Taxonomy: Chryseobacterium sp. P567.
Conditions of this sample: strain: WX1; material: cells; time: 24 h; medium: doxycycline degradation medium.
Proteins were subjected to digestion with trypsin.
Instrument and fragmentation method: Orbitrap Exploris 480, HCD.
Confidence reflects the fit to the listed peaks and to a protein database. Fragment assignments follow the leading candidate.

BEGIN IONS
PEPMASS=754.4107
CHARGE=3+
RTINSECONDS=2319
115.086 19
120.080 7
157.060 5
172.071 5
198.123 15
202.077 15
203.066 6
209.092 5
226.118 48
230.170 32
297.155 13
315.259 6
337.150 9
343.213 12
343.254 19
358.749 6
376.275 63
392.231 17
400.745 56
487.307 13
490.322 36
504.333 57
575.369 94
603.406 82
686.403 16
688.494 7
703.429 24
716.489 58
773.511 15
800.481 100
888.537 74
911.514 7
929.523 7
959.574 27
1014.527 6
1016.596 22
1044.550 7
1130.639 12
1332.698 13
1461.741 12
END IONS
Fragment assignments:
- y1 +K(tmt), 376.275
- y2 +Q, 504.333
- y3 +A, 575.369
- y4 +Q, 703.429
- y5 +P, 800.481
- y5²⁺, 400.745
- y6 +E, 929.523
- y7 +D, 1044.550
- b1 +(tmt)-L, 343.254
- b2 +F, 490.322
- b3 +L, 603.406
- b4 +I, 716.489
- b5 +G, 773.511
- b6 +D, 888.537
- b7 +A, 959.574
- b8 +G, 1016.596
- b9 +N, 1130.639
- b11 +SD, 1332.698
- b12 +E, 1461.741
- y2-NH3, 487.307
- y4-NH3, 686.403
- y5-NH3²⁺, 392.231
- y6-H2O, 911.514
- a1, 315.259
- a4, 688.494
- int. GN, 172.071
- int. PQ-CO, 198.123
- int. SD, 203.066
- int. PQ, 226.118
- int. PQA, 297.155
- F immonium, 120.080
- cleaved tag, 230.170
ID: (tmt)-LFLIGDAGNSDEPQAQK(tmt)
Chance of being right: 99%
Modified residues: a TMT 6/10/11-plex tag on the N-terminus and a TMT 6/10/11-plex tag on K17 | Precursor mass error: -0.1 ppm | Protein: Metallophosphoesterase (EU348_14125, A0A411DPF9) | Position in protein: 55-71